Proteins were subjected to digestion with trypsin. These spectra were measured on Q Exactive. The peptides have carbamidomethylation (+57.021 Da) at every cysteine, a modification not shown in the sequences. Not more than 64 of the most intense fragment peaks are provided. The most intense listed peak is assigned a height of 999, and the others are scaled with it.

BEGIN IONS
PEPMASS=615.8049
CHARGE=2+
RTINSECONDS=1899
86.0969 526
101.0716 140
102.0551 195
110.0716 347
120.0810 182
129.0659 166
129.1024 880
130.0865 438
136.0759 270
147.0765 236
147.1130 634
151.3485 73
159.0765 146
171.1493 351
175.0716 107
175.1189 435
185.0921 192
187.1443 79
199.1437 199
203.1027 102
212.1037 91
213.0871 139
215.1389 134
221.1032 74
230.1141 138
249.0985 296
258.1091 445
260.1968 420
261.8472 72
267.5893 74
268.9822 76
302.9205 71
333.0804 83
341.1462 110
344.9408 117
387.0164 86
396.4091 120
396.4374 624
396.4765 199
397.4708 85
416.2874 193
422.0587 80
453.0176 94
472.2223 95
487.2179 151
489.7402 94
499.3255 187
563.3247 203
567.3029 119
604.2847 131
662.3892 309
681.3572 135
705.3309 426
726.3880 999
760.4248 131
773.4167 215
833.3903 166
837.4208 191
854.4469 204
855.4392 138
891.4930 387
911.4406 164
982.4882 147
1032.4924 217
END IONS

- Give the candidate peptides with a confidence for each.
  SSTTQYM[+15.9949]GVLK
Confidence: 99%
Other candidates: none close

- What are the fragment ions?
  86.0969	imm(L/I)
101.0716	imm(Q)
129.1024	y1-H2O
130.0865	y1-NH3
136.0759	imm(Y)
147.0765	a2
147.1130	y1
175.0716	b2
258.1091	b3-H2O
260.1968	y2
416.2874	y4
487.2179	b5-H2O
499.3255	y5-CH4SO
563.3247	y5
662.3892	y6-CH4SO
726.3880	y6
837.4208	y7-NH3
854.4469	y7
891.4930	y8-CH4SO

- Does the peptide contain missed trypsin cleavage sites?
  There are none.

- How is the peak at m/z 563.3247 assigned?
  The ion y5 accounts for m/z 563.3247: the last 5 residues (MGVLK), charge 1+.